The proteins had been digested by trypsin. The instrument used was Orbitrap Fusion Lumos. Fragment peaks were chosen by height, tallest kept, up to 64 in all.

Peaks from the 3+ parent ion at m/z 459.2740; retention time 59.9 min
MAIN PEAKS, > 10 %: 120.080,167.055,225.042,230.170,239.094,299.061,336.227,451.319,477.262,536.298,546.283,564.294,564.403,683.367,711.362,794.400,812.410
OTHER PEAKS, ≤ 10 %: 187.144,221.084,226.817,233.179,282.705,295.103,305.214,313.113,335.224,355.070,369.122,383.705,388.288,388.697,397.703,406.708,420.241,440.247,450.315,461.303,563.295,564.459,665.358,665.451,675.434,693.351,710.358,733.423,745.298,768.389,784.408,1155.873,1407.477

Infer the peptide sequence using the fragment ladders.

Precursor record: m/z 459.2740 | charge 3+ | neutral mass 1374.800 Da.

The y series goes from the C-terminus, and its starting value is water plus a proton (19.018):
y1 451.319: +432.301 = K(+304.21)
y2 564.403: +113.084 = L/I
y3 665.451: +101.048 = T
Between the last y ion and the whole peptide (MH+): 710.36 = a gap that this step does not resolve

b ions read from the N-terminal end; the starting point is a proton (1.007):
b1 420.241: +419.234 = D with the terminal +304.21
b2 477.262: +57.021 = G
b3 564.294: +87.032 = S
b4 711.362: +147.068 = F
b5 812.410: +101.048 = T
Taking water and the last b ion from MH+ leaves 545.39 = a gap that may be K(+304.21) + L/I (this step gives no order)

The matching peptide is (+304.21)-DGSFTIK(+304.21); 1374.800 Da is its calculated mass. These steps cannot tell L from I.

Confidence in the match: probable, 90%
Next best: (+304.21)-DGSFTLK(+304.21) (unlikely, 10%)
Ions assigned for the first candidate:
- y1, 451.319
- y2, 564.403
- y2 2+, 282.705
- y3, 665.451
- b1, 420.241
- b2, 477.262
- b3, 564.294
- b4, 711.362
- b5, 812.410
- b3-H2O, 546.283
- b4-H2O, 693.351
- b5-H2O, 794.400
- a3, 536.298
- a4, 683.367
- immonium F, 120.080
- tag ion, 305.214